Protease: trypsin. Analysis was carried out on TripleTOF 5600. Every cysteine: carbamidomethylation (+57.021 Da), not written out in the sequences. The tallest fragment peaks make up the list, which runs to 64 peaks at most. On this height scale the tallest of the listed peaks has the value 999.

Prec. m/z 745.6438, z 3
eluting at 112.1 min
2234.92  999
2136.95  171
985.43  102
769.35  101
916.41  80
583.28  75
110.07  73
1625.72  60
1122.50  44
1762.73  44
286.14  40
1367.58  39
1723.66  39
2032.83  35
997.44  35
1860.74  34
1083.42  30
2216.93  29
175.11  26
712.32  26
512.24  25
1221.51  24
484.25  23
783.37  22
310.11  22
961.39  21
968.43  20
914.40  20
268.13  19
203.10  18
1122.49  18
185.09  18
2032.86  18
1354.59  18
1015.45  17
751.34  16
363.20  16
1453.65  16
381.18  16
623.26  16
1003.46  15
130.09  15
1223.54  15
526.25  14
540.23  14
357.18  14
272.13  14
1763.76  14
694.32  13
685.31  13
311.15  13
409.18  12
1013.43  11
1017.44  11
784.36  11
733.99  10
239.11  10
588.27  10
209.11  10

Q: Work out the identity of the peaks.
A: 110.07 -> imm(H); 185.09 -> b2-H2O; 203.10 -> b2; 209.11 -> internal AH; 239.11 -> internal TH; 272.13 -> internal GDV; 286.14 -> b3-H2O; 310.11 -> internal HGD; 357.18 -> b4-H2O; 363.20 -> y3; 409.18 -> internal HGDV; 484.25 -> a5; 512.24 -> b5; 526.25 -> y4; 583.28 -> y5; 694.32 -> y6-H2O; 712.32 -> y6; 751.34 -> y7-H2O; 769.35 -> y7; 783.37 -> b8; 914.40 -> b9; 916.41 -> y8; 985.43 -> y9-H3PO4; 997.44 -> b10-H2O; 1015.45 -> b10; 1083.42 -> y9; 1122.50 -> y10-H3PO4; 1221.51 -> b12-H3PO4; 1223.54 -> y11-H3PO4; 1354.59 -> y12-H3PO4; 1453.65 -> y13-H3PO4; 1625.72 -> y15-H3PO4; 1723.66 -> y15; 1762.73 -> y16-H3PO4; 1860.74 -> y16; 2032.83 -> y18; 2234.92 -> precursor

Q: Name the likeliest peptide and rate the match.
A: TTTAHGDVMTHS[Phospho]FGEGYSTR (prob. 0.99)

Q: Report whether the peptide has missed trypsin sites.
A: Zero.

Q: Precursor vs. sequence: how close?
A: Theoretical m/z 745.6439; mass error -0.2 ppm.

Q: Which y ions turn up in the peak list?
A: y3, y4, y5, y6, y7, y8, y9, y15, y16 and y18.

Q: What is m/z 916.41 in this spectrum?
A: m/z: 916.41 | Ion: y8 | Description: the last 8 residues (FGEGYSTR), charge 1+